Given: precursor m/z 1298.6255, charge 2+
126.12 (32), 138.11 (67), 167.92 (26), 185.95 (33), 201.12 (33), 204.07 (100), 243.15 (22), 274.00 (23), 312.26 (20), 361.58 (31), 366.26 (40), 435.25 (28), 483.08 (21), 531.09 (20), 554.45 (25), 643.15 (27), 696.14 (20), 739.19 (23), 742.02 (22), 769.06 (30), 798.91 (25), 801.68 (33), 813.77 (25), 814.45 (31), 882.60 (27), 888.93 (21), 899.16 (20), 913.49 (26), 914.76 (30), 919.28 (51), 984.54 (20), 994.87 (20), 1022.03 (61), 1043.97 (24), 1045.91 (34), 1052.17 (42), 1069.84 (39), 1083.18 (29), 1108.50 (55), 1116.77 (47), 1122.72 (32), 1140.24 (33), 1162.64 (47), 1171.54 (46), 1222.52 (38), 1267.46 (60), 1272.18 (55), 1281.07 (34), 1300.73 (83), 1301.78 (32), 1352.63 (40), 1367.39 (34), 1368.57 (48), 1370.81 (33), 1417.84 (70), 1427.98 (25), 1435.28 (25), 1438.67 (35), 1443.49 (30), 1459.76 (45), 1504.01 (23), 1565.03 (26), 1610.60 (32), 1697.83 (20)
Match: TVQTAAANAASTAATSAAQNAFKGNQM
Certainty: 0.90
Monoisotopic mass: 2595.2347 Da
Precursor error: +0.7 ppm
Intensity explained: 10%
Bond coverage: 6 of 26
Protein match: Secretory carrier-associated membrane protein 1 (Scamp1, Q8K021)
Location: 312-338
Neutral mass: 2595.236 Da
Stretches of unproven order: T1-V2, Q3-A7, N8-A10, T12-A13, A14-A17, A18-M27
Annotation: b(2) = 201.12; b(3)-17 = 312.26; b(7) = 643.15; y(10) = 1108.50; y(14) = 1438.67; y(16) = 1610.60; y(17) = 1697.83

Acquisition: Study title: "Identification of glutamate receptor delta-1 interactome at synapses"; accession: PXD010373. The biological material was derived from Mus musculus. The study maps proteins that bind the glutamate receptor delta-1 (GluD1) at developing synapses, to explain how it organises inhibitory synapses. GluD1 was immunoprecipitated from synaptic membrane fractions of postnatal day 15 mouse brains in three independent replicates, each compared with a control pull-down using total rabbit IgG. Experimental condition: strain: Swiss; material: brain synaptic membrane fraction; time: postnatal day 15; extract: immunoprecipitation, on-bead tryptic digest. Proteolysis: trypsin. Instrument and fragmentation method: Orbitrap Fusion Lumos, HCD. Low-resolution MS/MS; allow 0.5 m/z on fragment masses.